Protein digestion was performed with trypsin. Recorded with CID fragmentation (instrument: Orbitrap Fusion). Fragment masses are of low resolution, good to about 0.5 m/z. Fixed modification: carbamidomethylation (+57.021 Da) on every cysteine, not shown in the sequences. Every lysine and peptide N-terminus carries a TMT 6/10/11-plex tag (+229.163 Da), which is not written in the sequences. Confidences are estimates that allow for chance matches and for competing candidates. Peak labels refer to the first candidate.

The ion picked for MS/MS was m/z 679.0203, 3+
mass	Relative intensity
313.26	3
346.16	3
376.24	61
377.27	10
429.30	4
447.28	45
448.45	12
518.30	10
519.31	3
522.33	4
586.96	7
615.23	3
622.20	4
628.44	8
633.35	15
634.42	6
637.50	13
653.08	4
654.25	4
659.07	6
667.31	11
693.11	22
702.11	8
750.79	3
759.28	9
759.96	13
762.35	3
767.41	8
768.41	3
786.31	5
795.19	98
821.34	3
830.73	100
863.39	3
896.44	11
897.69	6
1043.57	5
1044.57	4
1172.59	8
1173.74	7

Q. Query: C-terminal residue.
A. K, lysine.

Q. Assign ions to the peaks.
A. y1 at 376.24, y2 at 447.28, y3 at 518.30, y4 at 633.35, y5 at 762.35, y6 at 863.39, b4 at 654.25, b5 at 767.41, b6 at 896.44, b7 at 1043.57, b7++ at 522.33, b8 at 1172.59, b8++ at 586.96, b9++ at 637.50, b11++ at 759.28, b12++ at 795.19, b13++ at 830.73, y2-H2O at 429.30, b9-H2O++ at 628.44, b10-H2O++ at 693.11, b13-H2O++ at 821.34, y1 isotope at 377.27, y2 isotope at 448.45, y3 isotope at 519.31, y4 isotope at 634.42, b5 isotope at 768.41, b7 isotope at 1044.57, b8 isotope at 1173.74

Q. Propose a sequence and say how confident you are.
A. GFGYIEFETEDAAK
Assignment confidence: 0.99
Lower-ranked matches: none close

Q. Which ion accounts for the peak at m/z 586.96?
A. The peak at m/z 586.96 comes from b8++, that is, the first 8 residues (GFGYIEFE), charge 2+.

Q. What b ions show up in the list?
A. b4, b5, b6, b7, b8, b9, b11, b12 and b13.

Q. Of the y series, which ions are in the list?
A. y1, y2, y3, y4, y5 and y6.